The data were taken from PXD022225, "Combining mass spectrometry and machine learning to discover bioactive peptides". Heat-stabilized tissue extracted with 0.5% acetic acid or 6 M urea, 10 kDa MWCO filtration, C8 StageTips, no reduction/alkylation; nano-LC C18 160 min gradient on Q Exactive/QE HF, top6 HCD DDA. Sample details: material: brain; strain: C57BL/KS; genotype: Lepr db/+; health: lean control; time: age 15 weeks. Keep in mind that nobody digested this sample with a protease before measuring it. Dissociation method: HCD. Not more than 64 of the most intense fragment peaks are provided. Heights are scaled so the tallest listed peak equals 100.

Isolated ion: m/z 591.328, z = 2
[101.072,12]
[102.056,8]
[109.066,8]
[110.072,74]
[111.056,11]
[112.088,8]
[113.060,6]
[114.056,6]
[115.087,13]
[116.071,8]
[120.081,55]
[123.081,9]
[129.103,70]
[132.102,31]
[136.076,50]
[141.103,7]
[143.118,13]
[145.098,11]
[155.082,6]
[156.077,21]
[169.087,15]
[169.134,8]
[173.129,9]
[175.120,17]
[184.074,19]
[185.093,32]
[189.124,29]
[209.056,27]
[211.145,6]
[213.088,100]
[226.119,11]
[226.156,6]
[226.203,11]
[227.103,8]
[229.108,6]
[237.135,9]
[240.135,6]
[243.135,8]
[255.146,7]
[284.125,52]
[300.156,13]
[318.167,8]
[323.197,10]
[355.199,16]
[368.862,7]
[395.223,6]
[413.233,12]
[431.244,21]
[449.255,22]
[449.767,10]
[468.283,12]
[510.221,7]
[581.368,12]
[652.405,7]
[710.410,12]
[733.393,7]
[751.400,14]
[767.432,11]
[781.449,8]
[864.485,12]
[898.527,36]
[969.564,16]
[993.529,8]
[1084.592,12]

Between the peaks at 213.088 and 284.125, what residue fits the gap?
The separation is 71.037, consistent with alanine (A) at residue mass 71.037.

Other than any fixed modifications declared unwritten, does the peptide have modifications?
Modifications to report: none.

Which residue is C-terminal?
Leucine or isoleucine [L/I].

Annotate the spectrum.
132.102 = y1+, 189.124 = y2+, 318.167 = y3+, 898.527 = y8+, 449.767 = y8++, 969.564 = y9+, 1084.592 = y10+, 213.088 = b2+, 284.125 = b3+, 510.221 = b5+, 751.400 = b7+, 864.485 = b8+, 993.529 = b9+, 300.156 = y3-H2O+, 733.393 = b7-H2O+, 185.093 = a2+, 355.199 = int(PEK), 468.283 = int(PEKL), 581.368 = int(PEKLI), 710.410 = int(PEKLIE), 102.056 = immonium E

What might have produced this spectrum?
{"PDAPEKLIEGL": "firm"}

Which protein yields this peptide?
AP2-associated protein kinase 1 (Aak1, Q3UHJ0), residues 783 to 793.

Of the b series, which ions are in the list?
b2, b3, b5, b7, b8 and b9.